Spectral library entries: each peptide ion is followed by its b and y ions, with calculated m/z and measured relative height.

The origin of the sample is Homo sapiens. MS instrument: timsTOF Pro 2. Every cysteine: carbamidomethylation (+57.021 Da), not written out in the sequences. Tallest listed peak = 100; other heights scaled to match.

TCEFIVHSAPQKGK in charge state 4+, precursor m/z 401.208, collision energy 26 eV
	262.086 (100) <b2>
	332.229 (89) <y3>
	391.128 (57) <b3>
	460.288 (66) <y4>
	557.341 (93) <y5>
	715.410 (43) <y7>

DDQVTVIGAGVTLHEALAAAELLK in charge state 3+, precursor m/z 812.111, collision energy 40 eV
	231.061 (16) <b2>
	260.197 (9) <y2>
	287.184 (1) <y5^2>
	359.120 (76) <b3>
	373.281 (9) <y3>
	458.188 (16) <b4>
	502.324 (4) <y4>
	559.236 (16) <b5>
	573.361 (5) <y5>
	583.332 (5) <y11^2>
	639.874 (2) <y12^2>
	644.398 (10) <y6>
	658.304 (10) <b6>
	690.398 (9) <y13^2>
	703.867 (3) <b14^2>
	715.435 (8) <y7>
	739.932 (12) <y14^2>
	768.443 (22) <y15^2>
	771.388 (12) <b7>
	803.962 (16) <y16^2>
	828.410 (3) <b8>
	828.519 (7) <y8>
	832.473 (81) <y17^2>
	889.015 (82) <y18^2>
	899.447 (3) <b9>
	899.556 (2) <y9>
	931.486 (4) <b19^2>
	938.549 (11) <y19^2>
	956.468 (1) <b10>
	967.005 (3) <b20^2>
	989.073 (100) <y20^2>
	1028.599 (13) <y10>
	1038.607 (26) <y21^2>
	1055.537 (3) <b11>
	1102.636 (7) <y22^2>
	1156.584 (2) <b12>
	1165.658 (16) <y11>
	1278.742 (4) <y12>
	1379.789 (4) <y13>
	1406.727 (2) <b14>
	1478.858 (1) <y14>
	1535.879 (2) <y15>
	1606.916 (1) <y16>
	1663.938 (2) <y17>

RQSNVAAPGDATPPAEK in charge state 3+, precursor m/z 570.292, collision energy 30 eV
	276.155 (39) <y2>
	293.159 (70) <b5^2>
	372.199 (55) <b3>
	444.245 (25) <y4>
	486.242 (35) <b4>
	491.746 (100) <y10^2>
	527.264 (35) <y11^2>
	541.298 (100) <y5>
	584.789 (39) <b12^2>
	585.310 (30) <b5>
	642.346 (39) <y6>
	656.347 (49) <b6>
	713.383 (53) <y7>
	727.385 (11) <b7>
	828.410 (21) <y8>
	881.459 (32) <b9>
	885.431 (72) <y9>
	982.484 (73) <y10>
	996.486 (46) <b10>
	1053.521 (10) <y11>
	1067.523 (35) <b11>

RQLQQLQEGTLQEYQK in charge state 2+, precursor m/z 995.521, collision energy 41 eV
	567.277 (79) <y4>
	695.336 (23) <y5>
	895.511 (42) <b7>
	966.489 (100) <y8>
	1182.623 (39) <b10>
	1295.707 (64) <b11>

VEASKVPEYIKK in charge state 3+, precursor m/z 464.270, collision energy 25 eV
	229.118 (35) <b2>
	502.811 (79) <y8^2>
	546.327 (32) <y9^2>
	551.355 (34) <y4>
	581.845 (67) <y10^2>
	614.351 (27) <b6>
	646.366 (100) <y11^2>
	680.398 (57) <y5>
	777.451 (42) <y6>
	876.519 (63) <y7>
	1091.646 (30) <y9>

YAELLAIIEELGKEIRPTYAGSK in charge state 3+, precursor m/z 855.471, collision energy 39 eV
	235.108 (35) <b2>
	364.150 (46) <b3>
	477.234 (60) <b4>
	496.780 (43) <y9^2>
	590.318 (33) <b5>
	653.859 (40) <y12^2>
	661.356 (37) <b6>
	723.367 (35) <y7>
	774.440 (41) <b7>
	774.923 (46) <y14^2>
	839.444 (44) <y15^2>
	843.472 (38) <b15^2>
	887.524 (51) <b8>
	895.986 (61) <y16^2>
	921.522 (5) <b16^2>
	952.528 (42) <y17^2>
	988.047 (100) <y18^2>
	1044.589 (28) <y19^2>
	1101.131 (37) <y20^2>
	1137.623 (41) <b20^2>
	1165.652 (38) <y21^2>
	1166.133 (35) <b21^2>
	1419.795 (11) <y13>
	1572.852 (40) <b14>

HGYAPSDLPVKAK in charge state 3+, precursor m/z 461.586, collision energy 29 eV
	195.088 (31) <b2>
	218.150 (19) <y2>
	271.687 (17) <y5^2>
	346.245 (15) <y3>
	358.151 (33) <b3>
	429.188 (52) <b4>
	445.313 (23) <y4>
	542.366 (49) <y5>
	583.304 (20) <b11^2>
	613.273 (10) <b6>
	655.450 (28) <y6>
	728.300 (100) <b7>
	770.477 (19) <y7>
	841.384 (20) <b8>
	857.509 (13) <y8>
	954.562 (10) <y9>

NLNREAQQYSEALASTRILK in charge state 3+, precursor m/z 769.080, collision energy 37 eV
	342.177 (27) <b3>
	394.753 (60) <y7^2>
	451.295 (47) <y8^2>
	477.741 (83) <b8^2>
	486.814 (40) <y9^2>
	498.278 (23) <b4>
	529.382 (24) <y4>
	551.335 (41) <y10^2>
	559.273 (52) <b9^2>
	594.851 (17) <y11^2>
	602.789 (39) <b10^2>
	627.321 (24) <b5>
	630.430 (75) <y5>
	667.310 (44) <b11^2>
	676.383 (30) <y12^2>
	698.358 (26) <b6>
	702.829 (46) <b12^2>
	717.462 (51) <y6>
	740.412 (37) <y13^2>
	759.371 (14) <b13^2>
	788.499 (100) <y7>
	804.441 (23) <y14^2>
	826.417 (9) <b7>
	838.405 (17) <b15^2>
	839.960 (9) <y15^2>
	888.929 (39) <b16^2>
	901.583 (51) <y8>
	954.475 (66) <b8>
	966.980 (26) <b17^2>
	972.620 (20) <y9>
	982.532 (9) <y17^2>
	1023.522 (29) <b18^2>
	1080.064 (30) <b19^2>
	1101.663 (38) <y10>
	1117.538 (12) <b9>
	1188.695 (35) <y11>
	1204.571 (16) <b10>
	1333.613 (15) <b11>
	1351.758 (4) <y12>
	1404.650 (24) <b12>
	1479.817 (12) <y13>
	1517.734 (46) <b13>

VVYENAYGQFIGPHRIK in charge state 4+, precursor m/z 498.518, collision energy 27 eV
	325.708 (42) <y5^2>
	410.761 (33) <y7^2>
	416.298 (29) <y3>
	484.295 (41) <y8^2>
	491.250 (28) <b4>
	576.835 (67) <y10^2>
	605.293 (23) <b5>
	650.410 (21) <y5>
	658.367 (21) <y11^2>
	676.330 (30) <b6>
	693.886 (33) <y12^2>
	707.431 (100) <y6>
	750.907 (38) <y13^2>
	815.428 (49) <y14^2>
	820.515 (28) <y7>
	896.415 (21) <b8>
	967.584 (8) <y8>
	1024.473 (15) <b9>
	1152.664 (14) <y10>

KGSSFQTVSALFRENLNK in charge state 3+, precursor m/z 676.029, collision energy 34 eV
	360.188 (46) <b4>
	418.219 (52) <b8^2>
	461.735 (56) <b9^2>
	488.283 (61) <y4>
	507.256 (53) <b5>
	552.812 (53) <y9^2>
	596.328 (74) <y10^2>
	617.325 (19) <y5>
	635.315 (47) <b6>
	645.862 (62) <y11^2>
	736.362 (76) <b7>
	769.902 (44) <b14^2>
	773.426 (40) <y6>
	826.923 (70) <b15^2>
	833.949 (46) <y14^2>
	835.431 (53) <b8>
	877.465 (63) <y15^2>
	883.465 (100) <b16^2>
	920.495 (5) <y7>
	920.981 (74) <y16^2>
	922.463 (54) <b9>
	940.487 (51) <b17^2>
	949.492 (90) <y17^2>
	993.500 (44) <b10>
	1033.579 (25) <y8>
	1106.584 (52) <b11>
	1191.648 (33) <y10>
	1290.716 (31) <y11>
	1391.764 (52) <y12>